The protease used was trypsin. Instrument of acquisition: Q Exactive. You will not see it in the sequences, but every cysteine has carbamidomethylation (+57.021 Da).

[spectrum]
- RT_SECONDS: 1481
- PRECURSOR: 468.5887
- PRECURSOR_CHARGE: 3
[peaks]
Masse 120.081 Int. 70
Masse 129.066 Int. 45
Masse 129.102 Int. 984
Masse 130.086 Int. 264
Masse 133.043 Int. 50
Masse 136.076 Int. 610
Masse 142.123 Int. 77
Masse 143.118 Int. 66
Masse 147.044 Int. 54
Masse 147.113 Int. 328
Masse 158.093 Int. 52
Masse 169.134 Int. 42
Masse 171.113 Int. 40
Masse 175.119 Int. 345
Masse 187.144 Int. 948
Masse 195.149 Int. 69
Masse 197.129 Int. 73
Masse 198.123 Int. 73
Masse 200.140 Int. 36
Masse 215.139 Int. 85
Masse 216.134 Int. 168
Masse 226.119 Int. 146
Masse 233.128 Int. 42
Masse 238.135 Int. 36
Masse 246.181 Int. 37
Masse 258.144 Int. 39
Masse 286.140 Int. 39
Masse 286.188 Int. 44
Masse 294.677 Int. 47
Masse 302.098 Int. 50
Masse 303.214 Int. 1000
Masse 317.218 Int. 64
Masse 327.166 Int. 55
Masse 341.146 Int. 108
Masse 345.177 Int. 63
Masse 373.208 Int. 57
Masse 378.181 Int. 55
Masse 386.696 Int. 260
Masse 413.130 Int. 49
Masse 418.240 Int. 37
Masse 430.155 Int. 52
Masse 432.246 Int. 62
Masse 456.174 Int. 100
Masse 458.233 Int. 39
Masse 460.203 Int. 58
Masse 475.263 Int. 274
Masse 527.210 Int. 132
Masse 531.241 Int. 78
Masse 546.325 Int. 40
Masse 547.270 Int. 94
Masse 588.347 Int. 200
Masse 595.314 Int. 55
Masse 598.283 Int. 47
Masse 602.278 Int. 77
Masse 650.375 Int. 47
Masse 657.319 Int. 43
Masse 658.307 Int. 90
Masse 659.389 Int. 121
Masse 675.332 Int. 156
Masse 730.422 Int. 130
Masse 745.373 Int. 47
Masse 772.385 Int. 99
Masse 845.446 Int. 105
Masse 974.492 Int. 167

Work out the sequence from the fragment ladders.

The precursor at m/z 468.5887, charge 3+, has a neutral mass of 1402.744 Da.

y fragments, read from the C-terminus, starting with one water and one proton (19.018):
y1 175.119: +156.101 = R
y2 303.214: +128.095 = K
y3 418.240: +115.026 = D
y4 475.263: +57.023 = G
y5 588.347: +113.084 = L/I
y6 659.389: +71.042 = A
y7 730.422: +71.033 = A
y8 845.446: +115.024 = D
y9 974.492: +129.046 = E
Last y ion to MH+: 429.26 = an open gap

b ladder, starting at 1.007 for a proton, read from the N-terminus:
b2 215.139: +214.132 = possibly L/I + T
b ion 745.373: +530.234 = an open gap

Joining the ladders at b 215.139 and y 974.492: 215.13 = possibly K + S

The steps fix <gap 214.132><gap 215.13>EDAALGDKR, where a mass stands for residues that they leave open. Mass does not tell L from I, so L stands for either.

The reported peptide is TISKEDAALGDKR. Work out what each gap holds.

214.132: TI, 214.132 by calculation
215.13: SK, 215.127 by calculation
Whole peptide: calculated 1402.742 Da, measured 1402.744.

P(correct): 0.99
Annotated peaks: internal-LG-CO = 143.118, y(1)-NH3+ = 158.093, internal-LG = 171.113, y(1)+ = 175.119, a(2)+ = 187.144, b(2)-H2O+ = 197.129, internal-SK-H2O = 198.123, b(2)+ = 215.139, internal-SK = 216.134, y(4)++ = 238.135, internal-KE = 258.144, internal-LGD = 286.140, y(2)-NH3+ = 286.188, y(5)++ = 294.677, y(2)+ = 303.214, internal-SKE-H2O = 327.166, internal-SKE = 345.177, y(3)+ = 418.240, y(4)-NH3+ = 458.233, internal-SKED = 460.203, y(4)+ = 475.263, y(5)+ = 588.347, y(11)++ = 595.314, y(6)+ = 659.389, y(7)+ = 730.422, b(7)+ = 745.373, y(8)+ = 845.446, y(9)+ = 974.492